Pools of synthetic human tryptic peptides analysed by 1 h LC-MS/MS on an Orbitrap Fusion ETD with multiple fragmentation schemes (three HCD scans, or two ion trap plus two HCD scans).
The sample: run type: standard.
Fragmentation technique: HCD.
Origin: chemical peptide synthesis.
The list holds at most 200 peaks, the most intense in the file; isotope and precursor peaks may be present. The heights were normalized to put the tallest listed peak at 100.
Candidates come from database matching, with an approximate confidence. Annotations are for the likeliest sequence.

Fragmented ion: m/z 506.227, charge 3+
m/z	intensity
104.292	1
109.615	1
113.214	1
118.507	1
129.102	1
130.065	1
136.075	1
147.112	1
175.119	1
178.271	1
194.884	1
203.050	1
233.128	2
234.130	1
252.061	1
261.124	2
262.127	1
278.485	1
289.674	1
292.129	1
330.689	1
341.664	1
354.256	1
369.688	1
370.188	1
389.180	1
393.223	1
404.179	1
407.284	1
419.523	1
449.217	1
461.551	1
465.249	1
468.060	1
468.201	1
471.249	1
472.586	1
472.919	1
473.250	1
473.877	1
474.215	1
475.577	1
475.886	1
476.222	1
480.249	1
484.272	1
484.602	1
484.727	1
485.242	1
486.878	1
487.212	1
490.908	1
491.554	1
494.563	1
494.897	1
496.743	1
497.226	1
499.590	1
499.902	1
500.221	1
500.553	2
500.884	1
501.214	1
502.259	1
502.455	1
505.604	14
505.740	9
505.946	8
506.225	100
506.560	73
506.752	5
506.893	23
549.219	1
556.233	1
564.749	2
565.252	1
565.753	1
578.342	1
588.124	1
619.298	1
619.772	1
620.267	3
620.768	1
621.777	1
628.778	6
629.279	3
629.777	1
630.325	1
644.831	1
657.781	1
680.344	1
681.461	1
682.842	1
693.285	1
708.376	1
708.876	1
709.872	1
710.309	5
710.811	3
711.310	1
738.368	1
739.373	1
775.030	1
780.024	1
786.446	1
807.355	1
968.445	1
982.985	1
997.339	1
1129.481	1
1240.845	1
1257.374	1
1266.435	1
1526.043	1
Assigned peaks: 175.119 [y1+ +R]; 393.223 [y3+ +AF]; 578.342 [y5+ +GK]; 289.674 [y5++]; 738.368 [y6+ +C[Carbamidomethyl]]; 369.688 [y6++]; 968.445 [y8+ +TE]; 484.727 [y8++]; 564.749 [y9++ +C[Carbamidomethyl]]; 628.778 [y10++ +Q]; 419.523 [y10+++]; 710.309 [y11++ +Y]; 473.877 [y11+++]; 261.124 [b2+ +PY]; 389.180 [b3+ +Q]; 549.219 [b4+ +C[Carbamidomethyl]]; 556.233 [y9-NH3++]; 619.772 [y10-H2O++]; 620.267 [y10-NH3++]; 233.128 [a2+]; 500.221 [precursor-H2O+++]; 500.553 [precursor-NH3+++]; 506.225 [precursor+++]; 292.129 [int(YQ)]; 136.075 [immonium Y]; 234.130 [a2+ isotope]; 262.127 [b2+ isotope]; 370.188 [y6++ isotope]; 474.215 [y11+++ isotope]; 500.884 [precursor-NH3+++ isotope]; 501.214 [precursor-NH3+++ 2nd isotope]; 506.560 [precursor+++ isotope]; 506.893 [precursor+++ 2nd isotope]; 565.252 [y9++ isotope]; 565.753 [y9++ 2nd isotope]; 620.768 [y10-NH3++ isotope]; 629.279 [y10++ isotope]; 629.777 [y10++ 2nd isotope]; 710.811 [y11++ isotope]; 711.310 [y11++ 2nd isotope]; 739.373 [y6+ isotope]
Top candidate: PYQC[Carbamidomethyl]TEC[Carbamidomethyl]GKAFR (99%)
Formula: C64H97N19O20S2; Calculated monoisotopic mass: 1515.6599 Da; Share of listed intensity explained: 82%; Cleavages seen: 8 of 11